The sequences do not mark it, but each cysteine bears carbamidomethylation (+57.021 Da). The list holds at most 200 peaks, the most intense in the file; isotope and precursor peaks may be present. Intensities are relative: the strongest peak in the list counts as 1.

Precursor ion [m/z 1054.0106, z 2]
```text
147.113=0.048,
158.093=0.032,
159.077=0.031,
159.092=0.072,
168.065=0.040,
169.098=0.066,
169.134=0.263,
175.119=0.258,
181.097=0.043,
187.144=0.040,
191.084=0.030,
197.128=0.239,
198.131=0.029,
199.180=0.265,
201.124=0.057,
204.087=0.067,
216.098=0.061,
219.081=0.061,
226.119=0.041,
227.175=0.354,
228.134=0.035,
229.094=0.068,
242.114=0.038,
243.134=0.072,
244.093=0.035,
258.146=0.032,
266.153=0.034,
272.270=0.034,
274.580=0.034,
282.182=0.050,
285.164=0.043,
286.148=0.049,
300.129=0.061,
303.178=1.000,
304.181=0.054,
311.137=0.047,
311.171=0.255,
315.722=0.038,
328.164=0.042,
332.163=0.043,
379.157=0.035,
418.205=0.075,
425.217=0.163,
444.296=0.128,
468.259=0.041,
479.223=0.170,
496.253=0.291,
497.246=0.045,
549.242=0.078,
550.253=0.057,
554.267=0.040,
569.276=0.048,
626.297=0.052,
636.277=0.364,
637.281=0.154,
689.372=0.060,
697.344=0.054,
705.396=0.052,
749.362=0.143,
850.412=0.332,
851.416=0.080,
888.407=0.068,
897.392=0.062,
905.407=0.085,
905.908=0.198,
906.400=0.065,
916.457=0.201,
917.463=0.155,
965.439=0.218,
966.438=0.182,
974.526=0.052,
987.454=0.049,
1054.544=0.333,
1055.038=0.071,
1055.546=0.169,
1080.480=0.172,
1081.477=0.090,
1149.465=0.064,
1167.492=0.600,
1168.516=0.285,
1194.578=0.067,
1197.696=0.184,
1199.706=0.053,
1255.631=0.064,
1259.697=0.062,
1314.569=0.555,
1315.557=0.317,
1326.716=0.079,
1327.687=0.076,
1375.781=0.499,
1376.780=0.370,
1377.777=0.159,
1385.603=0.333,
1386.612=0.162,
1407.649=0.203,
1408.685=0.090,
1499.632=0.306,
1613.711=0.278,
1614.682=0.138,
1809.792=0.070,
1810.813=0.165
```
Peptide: LLAPVNNAFSDDTLSMDQR - confident
Backbone bonds with an ion: 16 of 18
Organism: Homo sapiens
Precursor neutral mass: 2106.007 Da
Order not shown by the fragments: P4-V5
What each peak is:
- y1-NH3, 158.093
- int AP, 169.098
- int PV-CO, 169.134
- y1, 175.119
- int SM-CO, 191.084
- int PV, 197.128
- int PV iso1, 198.131
- a2, 199.180
- int LS, 201.124
- int DQ-CO, 216.098
- int SM, 219.081
- b2, 227.175
- int NN, 229.094
- int DQ, 244.093
- int LAP, 282.182
- y2-NH3, 286.148
- int NNA, 300.129
- y2, 303.178
- y2 iso1, 304.181
- int PVN, 311.171
- int VNN, 328.164
- int LSM, 332.163
- y3, 418.205
- int PVNN, 425.217
- int PVNNA, 496.253
- y4, 549.242
- y5, 636.277
- y5 iso1, 637.281
- b7-NH3, 705.396
- y6, 749.362
- y7, 850.412
- y7 iso1, 851.416
- y16(2+), 905.407
- y8, 965.439
- y8 iso1, 966.438
- y9, 1080.480
- y9 iso1, 1081.477
- y10, 1167.492
- y11, 1314.569
- y12, 1385.603
- y12 iso1, 1386.612
- y13, 1499.632
- y14, 1613.711
- y16, 1809.792

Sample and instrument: Biological source: Homo sapiens. MS2 fragmentation method: HCD.